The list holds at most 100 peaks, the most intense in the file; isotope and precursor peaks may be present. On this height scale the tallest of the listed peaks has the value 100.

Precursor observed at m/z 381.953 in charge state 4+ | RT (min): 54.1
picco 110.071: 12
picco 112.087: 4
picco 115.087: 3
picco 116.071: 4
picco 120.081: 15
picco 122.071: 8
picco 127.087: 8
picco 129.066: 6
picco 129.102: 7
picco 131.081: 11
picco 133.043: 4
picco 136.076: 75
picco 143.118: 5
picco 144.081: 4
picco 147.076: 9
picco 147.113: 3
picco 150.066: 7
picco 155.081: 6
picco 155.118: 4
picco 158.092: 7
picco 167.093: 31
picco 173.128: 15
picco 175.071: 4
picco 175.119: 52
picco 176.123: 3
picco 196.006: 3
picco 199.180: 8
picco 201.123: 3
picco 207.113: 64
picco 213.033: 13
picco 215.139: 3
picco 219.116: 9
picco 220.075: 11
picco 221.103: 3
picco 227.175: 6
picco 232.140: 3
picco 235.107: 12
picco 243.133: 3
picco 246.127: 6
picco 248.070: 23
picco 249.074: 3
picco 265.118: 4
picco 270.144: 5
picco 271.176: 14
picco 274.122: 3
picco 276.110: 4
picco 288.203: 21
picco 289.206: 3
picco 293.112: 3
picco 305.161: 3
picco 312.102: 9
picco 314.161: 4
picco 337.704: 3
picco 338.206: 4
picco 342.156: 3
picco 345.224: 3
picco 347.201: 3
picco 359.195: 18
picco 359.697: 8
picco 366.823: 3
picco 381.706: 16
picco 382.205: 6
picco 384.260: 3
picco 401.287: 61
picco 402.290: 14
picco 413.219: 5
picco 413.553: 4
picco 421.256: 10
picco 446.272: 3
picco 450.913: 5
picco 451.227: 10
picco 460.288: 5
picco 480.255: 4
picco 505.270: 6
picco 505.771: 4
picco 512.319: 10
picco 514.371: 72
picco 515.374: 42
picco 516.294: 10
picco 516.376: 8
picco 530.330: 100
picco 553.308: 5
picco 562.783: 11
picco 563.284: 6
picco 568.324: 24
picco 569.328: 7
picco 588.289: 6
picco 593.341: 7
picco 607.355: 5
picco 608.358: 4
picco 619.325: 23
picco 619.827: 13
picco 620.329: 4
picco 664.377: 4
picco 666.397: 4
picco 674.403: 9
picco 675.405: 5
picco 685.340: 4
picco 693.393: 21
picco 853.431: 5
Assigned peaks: 110.071 [immonium H] | 112.087 [immonium R-17] | 120.081 [immonium F] | 147.076 [a2] | 158.092 [y1-17] | 175.071 [b2] | 175.119 [y1] | 176.123 [y1 M+1] | 270.144 [b3-18] | 413.219 [y10(3+)] | 413.553 [y10(3+) M+1] | 450.913 [y11(3+)] | 451.227 [y3] | 505.270 [y8(2+)] | 505.771 [y8(2+) M+1] | 562.783 [y9(2+)] | 563.284 [y9(2+) M+1] | 588.289 [y4] | 619.325 [y10(2+)] | 619.827 [y10(2+) M+1] | 620.329 [y10(2+) M+2] | 685.340 [y5] | 853.431 [y7]
Possible peptides: {"SSLIDRPAPHFER": "99%"}
PTMs: none | Chemical formula: C67H105N21O20 | Monoisotopic mass: 1523.7845 Da | Matched intensity: 19% | Cleavages seen: 9 of 12 | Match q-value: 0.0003 | Taxon: Bos taurus | Precursor neutral mass: 1523.783 Da | Cleavage: one end was not made by the enzyme

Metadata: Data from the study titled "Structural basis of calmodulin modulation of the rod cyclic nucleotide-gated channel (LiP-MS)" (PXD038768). Derived from Bos taurus. The sample: material: rod outer segment membranes. Protease for the digest: trypsin. Spectra were acquired by HCD fragmentation; the instrument was Orbitrap Exploris 480.